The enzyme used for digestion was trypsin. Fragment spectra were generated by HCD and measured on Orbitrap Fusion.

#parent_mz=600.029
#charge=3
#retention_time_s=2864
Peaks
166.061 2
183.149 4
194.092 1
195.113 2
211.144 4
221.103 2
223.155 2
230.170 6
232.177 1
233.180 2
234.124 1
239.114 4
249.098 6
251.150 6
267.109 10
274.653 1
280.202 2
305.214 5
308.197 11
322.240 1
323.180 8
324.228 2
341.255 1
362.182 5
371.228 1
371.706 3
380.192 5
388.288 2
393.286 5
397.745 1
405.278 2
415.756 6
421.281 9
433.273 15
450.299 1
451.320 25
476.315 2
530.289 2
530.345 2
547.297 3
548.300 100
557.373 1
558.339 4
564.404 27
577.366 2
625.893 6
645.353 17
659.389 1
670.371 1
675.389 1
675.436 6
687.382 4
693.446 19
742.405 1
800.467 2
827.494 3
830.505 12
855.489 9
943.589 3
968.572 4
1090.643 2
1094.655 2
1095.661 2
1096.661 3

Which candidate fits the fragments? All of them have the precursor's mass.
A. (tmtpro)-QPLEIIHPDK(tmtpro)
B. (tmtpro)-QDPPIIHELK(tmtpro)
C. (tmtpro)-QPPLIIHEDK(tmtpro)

Final answer: B, (tmtpro)-QDPPIIHELK(tmtpro).

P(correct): 0.99
Peaks accounted for: 548.30 is b2; 564.40 is y2; 451.32 is y1; 693.45 is y3; 645.35 is b3; 433.27 is b1; 830.51 is y4; 308.20 is PPI internal; 267.11 is HE internal; 855.49 is b5; 421.28 is PPII internal; 251.15 is IH internal; 415.76 is y4^2; 625.89 is y8^2; 249.10 is HE-H2O internal; 675.44 is y3-H2O; 380.19 is IHE internal; 305.21 is tag ion; 362.18 is IHE-H2O internal; 558.34 is PPIIH internal; 687.38 is PPIIHE internal; 211.14 is PI internal; 968.57 is b6; 183.15 is PI-CO internal; 239.11 is HE-CO internal; 827.49 is a5; 943.59 is y5; 405.28 is a1; 223.16 is IH-CO internal; 530.29 is b2-H2O; 195.11 is PP internal; 577.37 is y7^2; 324.23 is PII internal; 742.41 is b4